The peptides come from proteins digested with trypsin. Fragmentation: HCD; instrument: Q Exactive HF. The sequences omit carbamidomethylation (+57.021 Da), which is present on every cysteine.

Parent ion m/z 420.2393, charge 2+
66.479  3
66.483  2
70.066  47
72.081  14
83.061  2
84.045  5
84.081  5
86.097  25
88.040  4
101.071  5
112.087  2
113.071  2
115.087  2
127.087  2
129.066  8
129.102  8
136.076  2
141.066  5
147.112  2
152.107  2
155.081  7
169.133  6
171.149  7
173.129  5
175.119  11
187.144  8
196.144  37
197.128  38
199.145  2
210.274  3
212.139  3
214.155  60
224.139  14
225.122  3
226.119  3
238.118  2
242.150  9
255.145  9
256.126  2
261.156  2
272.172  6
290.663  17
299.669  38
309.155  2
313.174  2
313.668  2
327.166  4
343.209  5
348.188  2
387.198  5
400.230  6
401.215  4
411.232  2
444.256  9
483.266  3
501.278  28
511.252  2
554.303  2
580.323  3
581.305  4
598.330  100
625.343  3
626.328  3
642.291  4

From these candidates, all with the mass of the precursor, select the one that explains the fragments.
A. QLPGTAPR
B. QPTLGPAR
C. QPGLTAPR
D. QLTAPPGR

A, that is, QLPGTAPR. For the b and y ions, the match counts are 8 for A, 5 for B, 5 for C and 4 for D.

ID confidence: high
Interpreted peaks: y1+ (175.119); y2+ (272.172); y3+ (343.209); y4+ (444.256); y5+ (501.278); y6+ (598.330); y6++ (299.669); b2+ (242.150); y2-NH3+ (255.145); y5-H2O+ (483.266); y6-H2O+ (580.323); y6-NH3+ (581.305); y6-H2O++ (290.663); b2-H2O+ (224.139); b2-NH3+ (225.122); a1+ (101.071); a2+ (214.155); prec-H2O++ (411.232); int. PG-CO (127.087); int. PG (155.081); int. PGTA (327.166); immonium P (70.066); immonium Q-NH3 (84.045); immonium L/I (86.097); immonium R-NH3 (112.087)